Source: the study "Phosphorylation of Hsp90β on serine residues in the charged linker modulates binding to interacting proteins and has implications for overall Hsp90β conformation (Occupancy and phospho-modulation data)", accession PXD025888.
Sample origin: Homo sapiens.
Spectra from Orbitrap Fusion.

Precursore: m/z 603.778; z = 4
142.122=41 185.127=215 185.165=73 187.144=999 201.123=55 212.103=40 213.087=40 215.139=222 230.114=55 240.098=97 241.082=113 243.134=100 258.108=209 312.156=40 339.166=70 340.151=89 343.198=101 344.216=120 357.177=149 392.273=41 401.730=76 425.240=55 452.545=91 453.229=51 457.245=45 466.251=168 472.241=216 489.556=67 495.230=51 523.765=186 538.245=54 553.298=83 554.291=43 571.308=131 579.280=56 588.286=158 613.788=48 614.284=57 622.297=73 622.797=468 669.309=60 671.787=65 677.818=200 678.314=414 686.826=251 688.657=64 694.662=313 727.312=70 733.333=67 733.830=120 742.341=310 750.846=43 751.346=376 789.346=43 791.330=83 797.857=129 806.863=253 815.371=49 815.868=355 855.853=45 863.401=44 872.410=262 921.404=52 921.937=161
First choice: TIQEVLEEQS[+79.9663]EDEDR[+10.0083]EAK[+8.0142]R[+10.0083]
Match probability: 99%
Not ruled out: none close
PTMs: phosphorylation on S10, a heavy SILAC label on R15, a heavy SILAC label on K18 and a heavy SILAC label on R19
Theoretical neutral mass: 2411.0848 Da
Intensity explained: 63%
Protein: DNA ligase 1 (LIG1, P18858)
Precursor neutral mass: 2411.083 Da
Peak assignments: 187.144 is a2; 622.797 is y10-H3PO4^2; 751.346 is y12-H3PO4^2; 815.868 is y13-H3PO4^2; 872.410 is y14-H3PO4^2; 686.826 is y11-H3PO4^2; 215.139 is b2; 472.241 is b4; 185.127 is y1; 258.108 is internal QE; 523.765 is y8^2; 466.251 is y7^2; 921.937 is y15-H3PO4^2; 588.286 is y9^2; 357.177 is internal QEV; 571.308 is b5; 344.216 is y5^2; 343.198 is b3; 243.134 is internal LE; 240.098 is internal QE-H2O; 791.330 is y12-H2O^2; 553.298 is b5-H2O; 401.730 is y6^2; 339.166 is internal QEV-H2O; 671.787 is y10^2; 579.280 is prec-H3PO4^4; 230.114 is internal QE-CO; 921.404 is y14^2; 855.853 is y13-H2O^2; 457.245 is y7-H2O^2; 392.273 is y3